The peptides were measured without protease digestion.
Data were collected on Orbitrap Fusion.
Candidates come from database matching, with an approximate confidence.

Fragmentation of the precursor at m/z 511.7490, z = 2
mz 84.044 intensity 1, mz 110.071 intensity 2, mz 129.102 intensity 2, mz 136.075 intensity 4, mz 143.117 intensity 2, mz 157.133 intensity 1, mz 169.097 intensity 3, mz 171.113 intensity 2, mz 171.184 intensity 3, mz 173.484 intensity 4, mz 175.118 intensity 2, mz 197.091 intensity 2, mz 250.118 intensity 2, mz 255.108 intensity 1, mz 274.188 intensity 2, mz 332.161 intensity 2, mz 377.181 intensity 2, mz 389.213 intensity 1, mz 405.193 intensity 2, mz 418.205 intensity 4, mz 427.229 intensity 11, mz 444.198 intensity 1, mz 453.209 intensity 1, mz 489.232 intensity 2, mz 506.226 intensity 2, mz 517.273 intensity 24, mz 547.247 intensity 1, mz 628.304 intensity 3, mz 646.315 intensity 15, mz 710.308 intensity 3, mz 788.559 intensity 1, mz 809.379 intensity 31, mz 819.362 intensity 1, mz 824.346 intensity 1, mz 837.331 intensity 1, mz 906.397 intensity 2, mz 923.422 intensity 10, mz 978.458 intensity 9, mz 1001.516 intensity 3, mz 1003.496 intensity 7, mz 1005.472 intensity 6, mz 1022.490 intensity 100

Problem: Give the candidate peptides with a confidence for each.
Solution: VNYEGADRV
ID confidence: 0.99

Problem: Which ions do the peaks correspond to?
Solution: Imm-E-H2O at 84.044 | Imm-Y at 136.075 | b2-NH3 at 197.091 | y2 at 274.188 | b3 at 377.181 | y3 at 389.213 | y7++ at 405.193 | b8++ at 453.209 | b4 at 506.226 | y5 at 517.273 | y6-H2O at 628.304 | y6 at 646.315 | y7 at 809.379 | y8-NH3 at 906.397 | y8 at 923.422 | parent at 1022.490

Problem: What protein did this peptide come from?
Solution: Interferon regulatory factor 2-binding protein 2 (IRF2BP2, Q7Z5L9), residues 41 to 49.